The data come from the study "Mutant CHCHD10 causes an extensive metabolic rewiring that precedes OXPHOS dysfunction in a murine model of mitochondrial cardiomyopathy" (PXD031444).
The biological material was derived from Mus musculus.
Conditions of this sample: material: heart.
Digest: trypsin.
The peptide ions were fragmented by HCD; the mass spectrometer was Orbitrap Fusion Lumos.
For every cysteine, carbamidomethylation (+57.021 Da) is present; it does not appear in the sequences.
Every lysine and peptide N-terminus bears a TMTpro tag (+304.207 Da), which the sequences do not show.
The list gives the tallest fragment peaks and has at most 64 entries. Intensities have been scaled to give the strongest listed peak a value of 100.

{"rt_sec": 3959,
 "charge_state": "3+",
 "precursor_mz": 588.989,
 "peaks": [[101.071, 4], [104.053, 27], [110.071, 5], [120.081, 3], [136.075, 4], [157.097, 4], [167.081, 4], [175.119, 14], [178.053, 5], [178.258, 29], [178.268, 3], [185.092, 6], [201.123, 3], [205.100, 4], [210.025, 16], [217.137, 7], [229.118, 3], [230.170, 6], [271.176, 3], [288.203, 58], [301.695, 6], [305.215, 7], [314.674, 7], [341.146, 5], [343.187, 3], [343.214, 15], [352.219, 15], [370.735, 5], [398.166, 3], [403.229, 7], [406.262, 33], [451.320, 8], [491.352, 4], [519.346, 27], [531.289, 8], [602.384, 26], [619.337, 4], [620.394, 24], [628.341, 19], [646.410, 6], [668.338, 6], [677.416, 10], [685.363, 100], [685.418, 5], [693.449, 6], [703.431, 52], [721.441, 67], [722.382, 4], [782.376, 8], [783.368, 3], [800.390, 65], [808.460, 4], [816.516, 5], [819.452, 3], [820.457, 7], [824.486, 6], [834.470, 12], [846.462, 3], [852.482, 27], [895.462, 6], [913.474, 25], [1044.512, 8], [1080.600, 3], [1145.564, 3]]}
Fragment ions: {"y1 +R": 175.12, "y2 +L": 288.20, "y3 +D": 403.23, "y4 +Q": 531.29, "y5 +P": 628.34, "y5(2+)": 314.67, "y6 +G": 685.36, "y6(2+)": 343.19, "y7 +D": 800.39, "y8 +I": 913.47, "y9 +M": 1044.51, "y10 +T": 1145.56, "b1 +T": 406.26, "b2 +I": 519.35, "b3 +T": 620.39, "b4 +T": 721.44, "b5 +M": 852.48, "b7 +ID": 1080.60, "y2-NH3": 271.18, "y6-NH3": 668.34, "y7-H2O": 782.38, "y7-NH3": 783.37, "y8-H2O": 895.46, "b3-H2O": 602.38, "b4-H2O": 703.43, "b5-H2O": 834.47, "a2": 491.35, "a4": 693.45, "a5": 824.49, "int ID-CO": 201.12, "int ID": 229.12, "int PQD": 341.15, "int DGPQ": 398.17, "Imm-Q": 101.07, "Imm-M": 104.05, "cleaved tag": 305.22}
Suggested sequence: TITTMIDGPQDLR
Reliability: near certain, 99%
Intensity explained: 78%
Backbone bonds with an ion: 12 of 12
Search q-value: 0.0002
Observed mass: 1763.945 Da
Stretches of unproven order: none